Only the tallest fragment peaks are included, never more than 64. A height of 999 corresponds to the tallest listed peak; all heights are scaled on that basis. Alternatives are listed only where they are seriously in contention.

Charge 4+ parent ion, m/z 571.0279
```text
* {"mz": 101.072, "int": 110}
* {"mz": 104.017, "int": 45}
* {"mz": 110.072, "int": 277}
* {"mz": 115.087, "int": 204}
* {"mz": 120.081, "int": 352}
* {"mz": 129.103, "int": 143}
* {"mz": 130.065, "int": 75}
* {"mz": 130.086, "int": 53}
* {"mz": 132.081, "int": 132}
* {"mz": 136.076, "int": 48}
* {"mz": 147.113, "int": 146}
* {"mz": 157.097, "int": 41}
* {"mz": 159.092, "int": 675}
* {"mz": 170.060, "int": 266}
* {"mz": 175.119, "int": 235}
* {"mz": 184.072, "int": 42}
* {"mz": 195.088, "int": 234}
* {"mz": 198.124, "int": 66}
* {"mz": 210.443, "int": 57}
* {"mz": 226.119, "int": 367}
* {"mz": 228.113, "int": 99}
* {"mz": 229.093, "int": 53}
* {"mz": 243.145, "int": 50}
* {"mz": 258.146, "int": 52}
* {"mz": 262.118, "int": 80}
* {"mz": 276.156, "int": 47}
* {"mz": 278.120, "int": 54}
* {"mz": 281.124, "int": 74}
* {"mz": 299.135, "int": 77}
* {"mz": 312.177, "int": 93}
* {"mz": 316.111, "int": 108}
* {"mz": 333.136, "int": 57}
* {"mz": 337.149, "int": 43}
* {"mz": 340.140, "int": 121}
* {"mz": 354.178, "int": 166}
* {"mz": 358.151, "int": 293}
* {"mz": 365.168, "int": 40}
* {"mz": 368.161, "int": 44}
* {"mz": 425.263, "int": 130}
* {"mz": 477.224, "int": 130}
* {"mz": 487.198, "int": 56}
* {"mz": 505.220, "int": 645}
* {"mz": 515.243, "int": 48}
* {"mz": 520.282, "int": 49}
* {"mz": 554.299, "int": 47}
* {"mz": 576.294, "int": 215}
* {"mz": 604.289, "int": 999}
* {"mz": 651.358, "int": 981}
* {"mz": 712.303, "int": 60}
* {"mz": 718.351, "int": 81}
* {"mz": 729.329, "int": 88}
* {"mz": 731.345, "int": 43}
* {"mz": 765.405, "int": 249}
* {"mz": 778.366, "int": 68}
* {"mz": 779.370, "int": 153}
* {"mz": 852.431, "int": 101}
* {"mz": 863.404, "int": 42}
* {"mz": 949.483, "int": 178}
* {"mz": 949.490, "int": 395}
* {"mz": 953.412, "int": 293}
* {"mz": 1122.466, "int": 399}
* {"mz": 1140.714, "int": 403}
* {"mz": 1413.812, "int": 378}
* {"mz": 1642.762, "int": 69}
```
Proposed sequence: HGYFVPQQFNNPSNPEIHR - 0.99
Chemical formula: C103H145N31O29; Mass error: +0.0 ppm; Matched intensity: 57%; Bonds covered: 12 of 18; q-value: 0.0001; Organism: Bacillus subtilis; Neutral mass: 2280.082 Da
Fragment annotation:
  101.072 imm Q
  110.072 imm H
  120.081 imm F
  136.076 imm Y
  175.119 y1
  195.088 b2
  198.124 int(PQ-CO)
  226.119 int(PQ)
  229.093 int(NN)
  262.118 int(FN)
  281.124 int(NPS-H2O)
  299.135 int(NPS)
  312.177 y2
  340.140 b3-H2O
  354.178 int(PQQ)
  358.151 b3
  368.161 int(GYF)
  425.263 y3
  477.224 a4
  505.220 b4
  554.299 y4
  576.294 a5
  604.289 b5
  651.358 y5
  718.351 y12-NH3 2+
  729.329 int(PQQFNN)
  765.405 y6
  852.431 y7
  949.483 y8

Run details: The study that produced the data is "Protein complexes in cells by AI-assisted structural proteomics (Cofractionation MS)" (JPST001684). Material from Bacillus subtilis subsp. subtilis str. 168 was analysed. Sample details: strain: 168. Protein digestion was performed with trypsin. The data come from Q Exactive.